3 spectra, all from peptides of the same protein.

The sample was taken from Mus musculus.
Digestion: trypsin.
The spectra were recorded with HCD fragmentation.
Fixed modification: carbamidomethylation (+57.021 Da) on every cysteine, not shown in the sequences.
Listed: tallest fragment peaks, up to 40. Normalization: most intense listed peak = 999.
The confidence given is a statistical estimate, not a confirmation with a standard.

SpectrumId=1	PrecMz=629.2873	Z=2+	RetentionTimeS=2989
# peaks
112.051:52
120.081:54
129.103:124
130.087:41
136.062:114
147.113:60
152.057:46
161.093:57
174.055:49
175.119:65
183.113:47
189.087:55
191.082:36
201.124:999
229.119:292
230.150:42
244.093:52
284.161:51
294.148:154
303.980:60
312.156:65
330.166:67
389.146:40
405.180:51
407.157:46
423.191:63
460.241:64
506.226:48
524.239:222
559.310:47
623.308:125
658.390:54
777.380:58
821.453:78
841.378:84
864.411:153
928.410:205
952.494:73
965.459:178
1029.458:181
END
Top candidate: DLTSW(diox)VTEM(ox)K
Confidence in the match: 0.90
Explained peaks:
y1: 147.11
y2: 294.15
y3: 423.19
y4: 524.24
y5: 623.31
y5(2+): 312.16
y6: 841.38
y7: 928.41
y8: 1029.46
b2: 229.12
b3: 330.17
y1-18: 129.10
y1-17: 130.09
y2-64: 230.15
y3-18: 405.18
y4-64: 460.24
y4-18: 506.23
y5-64: 559.31
y6-64: 777.38
y7-64: 864.41
y8-64: 965.46
a2: 201.12
internal-TS-28: 161.09
internal-TS: 189.09
internal-TSW(diox)-18: 389.15
internal-TSW(diox): 407.16

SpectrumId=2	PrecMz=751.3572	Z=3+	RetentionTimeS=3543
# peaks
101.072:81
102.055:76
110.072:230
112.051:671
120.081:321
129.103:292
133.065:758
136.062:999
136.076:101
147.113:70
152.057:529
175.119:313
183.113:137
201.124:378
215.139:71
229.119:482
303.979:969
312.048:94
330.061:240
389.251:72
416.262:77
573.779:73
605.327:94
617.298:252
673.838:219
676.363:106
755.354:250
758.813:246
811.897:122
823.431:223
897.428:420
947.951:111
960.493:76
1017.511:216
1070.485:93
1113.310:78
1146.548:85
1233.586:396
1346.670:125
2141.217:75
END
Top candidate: LDETGNLM(diox)ISEGHFASETIR
Confidence in the match: 0.90
Explained peaks:
y1: 175.12
y3: 389.25
y5: 605.33
y6: 676.36
y7: 823.43
y8: 960.49
y9: 1017.51
y10: 1146.55
y10(2+): 573.78
y11: 1233.59
y11(2+): 617.30
y12: 1346.67
y12(2+): 673.84
y13(2+): 755.35
y14(2+): 811.90
y16(2+): 897.43
y17(2+): 947.95
b2: 229.12
a2: 201.12
internal-TI: 215.14
Imm-E: 102.06
Imm-H: 110.07
Imm-F: 120.08

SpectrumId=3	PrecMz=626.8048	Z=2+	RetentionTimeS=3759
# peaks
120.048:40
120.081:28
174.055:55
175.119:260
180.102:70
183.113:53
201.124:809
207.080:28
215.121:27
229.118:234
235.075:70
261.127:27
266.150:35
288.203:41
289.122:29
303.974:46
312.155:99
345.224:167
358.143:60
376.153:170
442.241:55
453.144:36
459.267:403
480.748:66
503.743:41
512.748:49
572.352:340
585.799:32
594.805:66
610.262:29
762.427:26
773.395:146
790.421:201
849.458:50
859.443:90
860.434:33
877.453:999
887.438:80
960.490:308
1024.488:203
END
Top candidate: DLM(ox)SW(diox)INGIR
Confidence in the match: 0.90
Explained peaks:
y1: 175.12
y2: 288.20
y3: 345.22
y4: 459.27
y5: 572.35
y6: 790.42
y7: 877.45
y8: 1024.49
y8(2+): 512.75
b2: 229.12
b3: 376.15
y4-17: 442.24
y6-17: 773.40
y7-18: 859.44
y7-17: 860.43
y8-64: 960.49
y8-64(2+): 480.75
y8-18(2+): 503.74
b3-64: 312.16
b3-18: 358.14
a2: 201.12
precursor-64(2+): 594.81
internal-M(ox)S-28: 207.08
internal-M(ox)S: 235.08
internal-LM(ox): 261.13
internal-M(ox)SW(diox): 453.14

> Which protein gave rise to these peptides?
Spectrin alpha chain, non-erythrocytic 1 (Sptan1, P16546).